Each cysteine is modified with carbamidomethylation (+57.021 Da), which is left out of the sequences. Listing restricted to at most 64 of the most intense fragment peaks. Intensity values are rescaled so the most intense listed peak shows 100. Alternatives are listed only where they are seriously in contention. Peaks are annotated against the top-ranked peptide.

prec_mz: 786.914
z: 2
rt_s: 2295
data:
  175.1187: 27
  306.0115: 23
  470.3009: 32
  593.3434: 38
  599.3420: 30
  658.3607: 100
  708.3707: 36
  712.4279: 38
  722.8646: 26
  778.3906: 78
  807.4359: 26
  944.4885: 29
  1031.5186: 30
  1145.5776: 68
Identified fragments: {"175.12": "y1", "593.34": "y5", "708.37": "y6", "722.86": "y13²⁺", "778.39": "p-NH3²⁺", "807.44": "y7", "944.49": "y8", "1031.52": "y9", "1145.58": "y10"}
Top hit: KGLENSHVDIFASR
How sure: almost certain, 99%
Modified residues: none
Molecular formula: C68H109N21O22
Monoisotopic mass: 1571.8056 Da
Share of listed intensity explained: 62%
Bonds covered: 8 of 13
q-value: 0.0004
Taxon: Brucella abortus
Measured neutral mass: 1571.813 Da
Stretches of unproven order: G2-E4, I10-S13

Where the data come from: Organism of origin: Brucella abortus. The sample: strain: 104-M; material: cells. Cleavage enzyme: trypsin. The experiment used Q Exactive as its mass spectrometer.